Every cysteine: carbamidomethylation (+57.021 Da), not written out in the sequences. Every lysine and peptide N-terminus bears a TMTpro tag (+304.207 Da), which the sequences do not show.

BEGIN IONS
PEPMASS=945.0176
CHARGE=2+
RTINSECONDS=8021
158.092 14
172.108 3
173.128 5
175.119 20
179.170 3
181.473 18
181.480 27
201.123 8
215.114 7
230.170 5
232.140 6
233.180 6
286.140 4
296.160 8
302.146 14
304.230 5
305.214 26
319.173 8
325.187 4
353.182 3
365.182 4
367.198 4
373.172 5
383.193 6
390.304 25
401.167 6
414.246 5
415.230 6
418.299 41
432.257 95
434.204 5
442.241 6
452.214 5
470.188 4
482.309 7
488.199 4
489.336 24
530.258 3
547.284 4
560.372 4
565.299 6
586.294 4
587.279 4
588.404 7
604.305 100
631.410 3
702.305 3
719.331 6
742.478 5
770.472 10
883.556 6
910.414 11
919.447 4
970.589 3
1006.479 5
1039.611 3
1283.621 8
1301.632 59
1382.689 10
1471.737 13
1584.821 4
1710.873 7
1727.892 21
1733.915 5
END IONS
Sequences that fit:
- LAVE(-h2o)ALSSLDGDLSGR - highly likely, 90%
Molecular formula: C75[13C]7H138N20[15N]2O28; Theoretical neutral mass: 1888.0226 Da; Error: -1.1 ppm; Matched intensity: 78%; Cleavages seen: 13 of 15; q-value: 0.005; Source protein: Creatine kinase B-type (Ckb, Q04447); Protein positions: 157-172
Assigned peaks: 158.092 is y1-NH3, 173.128 is LS-CO internal, 175.119 is y1, 201.123 is LS internal, 215.114 is y2-NH3, 232.140 is y2, 286.140 is LDG internal, 296.160 is E(-h2o)AL internal, 302.146 is y3-NH3, 305.214 is whole tag, 319.173 is y3, 353.182 is AVE(-h2o)A internal, 373.172 is SLDG internal, 383.193 is E(-h2o)ALS internal, 390.304 is a1, 401.167 is LDGD internal, 414.246 is y4-H2O, 415.230 is y4-NH3, 418.299 is b1, 432.257 is y4, 489.336 is b2, 530.258 is y5-NH3, 547.284 is y5, 586.294 is y6-H2O, 587.279 is y6-NH3, 588.404 is b3, 604.305 is y6, 702.305 is y7-NH3, 719.331 is y7, 742.478 is a5, 770.472 is b5, 883.556 is b6, 919.447 is y9, 970.589 is b7, 1006.479 is y10, 1039.611 is b8-H2O, 1283.621 is y13-H2O, 1301.632 is y13, 1382.689 is y14-H2O, 1471.737 is y15

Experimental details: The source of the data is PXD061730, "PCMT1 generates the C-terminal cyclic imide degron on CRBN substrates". The study covers Homo sapiens and Mus musculus. Conditions of this sample: run type: fraction series; material: hippocampus; tmt channels: wild type and Crbn knockout mice (4 each); fraction: 14. The proteins had been digested by trypsin. The mass spectrometer used was Orbitrap Eclipse, with HCD as the fragmentation method.